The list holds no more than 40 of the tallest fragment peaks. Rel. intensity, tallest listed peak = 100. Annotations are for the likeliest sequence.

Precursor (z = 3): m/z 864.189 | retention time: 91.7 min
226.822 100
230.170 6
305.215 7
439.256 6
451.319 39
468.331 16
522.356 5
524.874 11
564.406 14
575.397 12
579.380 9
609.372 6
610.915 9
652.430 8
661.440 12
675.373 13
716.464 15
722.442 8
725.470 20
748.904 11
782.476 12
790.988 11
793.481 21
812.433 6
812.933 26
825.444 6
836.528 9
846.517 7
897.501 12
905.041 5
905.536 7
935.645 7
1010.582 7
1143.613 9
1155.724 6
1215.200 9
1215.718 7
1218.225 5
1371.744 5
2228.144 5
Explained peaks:
305.215: whole tag
451.319: y1
468.331: b3^2+
524.874: b4^2+
564.406: y2
575.397: b5^2+
610.915: b6^2+
652.430: b7-18^2+
661.440: b7^2+
716.464: b8-18^2+
725.470: b8^2+
782.476: y4
790.988: b9^2+
897.501: y5
905.041: b11^2+
905.536: b11^2+ 13C
935.645: b3
1010.582: y6
Best match: [TMTpro]-K[TMTpro]VVITATQMLDSMIK[TMTpro]
Confidence: secure
PTMs: a TMTpro tag on the N-terminus, a TMTpro tag on K1 and a TMTpro tag on K15
Elemental formula: C97[13C]21H207N21[15N]6O31S2
Calculated monoisotopic mass: 2589.5419 Da
Intensity explained: 44%
Residues whose order the peaks leave open: K1-V3, S12-M13

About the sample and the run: Enzyme used for proteolysis: trypsin. The experiment used Orbitrap Fusion Lumos as its mass spectrometer.